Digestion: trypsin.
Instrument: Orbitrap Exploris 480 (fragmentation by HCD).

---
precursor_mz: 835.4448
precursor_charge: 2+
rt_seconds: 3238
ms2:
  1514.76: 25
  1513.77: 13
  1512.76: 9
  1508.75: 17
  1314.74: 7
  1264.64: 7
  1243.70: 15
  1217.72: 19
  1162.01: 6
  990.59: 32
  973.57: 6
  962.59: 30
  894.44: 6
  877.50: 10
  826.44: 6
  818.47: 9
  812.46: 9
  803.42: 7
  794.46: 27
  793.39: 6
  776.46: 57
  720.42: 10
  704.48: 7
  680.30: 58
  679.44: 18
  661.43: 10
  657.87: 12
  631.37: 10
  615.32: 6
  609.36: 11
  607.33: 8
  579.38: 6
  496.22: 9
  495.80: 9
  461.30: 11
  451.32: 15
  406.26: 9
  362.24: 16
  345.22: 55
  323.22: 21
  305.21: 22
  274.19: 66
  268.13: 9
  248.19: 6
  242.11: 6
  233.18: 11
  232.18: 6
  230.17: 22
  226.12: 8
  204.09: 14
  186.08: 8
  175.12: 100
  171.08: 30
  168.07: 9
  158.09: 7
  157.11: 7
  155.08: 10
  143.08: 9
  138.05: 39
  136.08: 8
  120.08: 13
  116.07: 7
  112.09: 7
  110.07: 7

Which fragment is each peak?
112.09: imm R-NH3 | 157.11: y1-H2O | 158.09: y1-NH3 | 175.12: y1 | 274.19: y2 | 305.21: cleaved tag | 345.22: y3 | 406.26: b1 | 495.80: b6++ | 496.22: y4 | 661.43: b3 | 680.30: y6 | 776.46: b4 | 793.39: y7 | 826.44: precursor-H2O++ | 877.50: b5 | 894.44: y8 | 962.59: a6 | 973.57: b6-NH3 | 990.59: b6

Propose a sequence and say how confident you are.
[+304.2071]-TVRDTLPSC[+47.9847]AVR
Est. probability: 90%

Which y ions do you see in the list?
y1, y2, y3, y4, y6, y7 and y8.

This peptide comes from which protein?
N-acetylmuramoyl-L-alanine amidase (PGLYRP2, Q96PD5), residues 498 to 509.

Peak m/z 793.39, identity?
The ion y7 accounts for m/z 793.39: the last 7 residues (LPSCAVR), charge 1+.

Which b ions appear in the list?
b1, b3, b4, b5 and b6.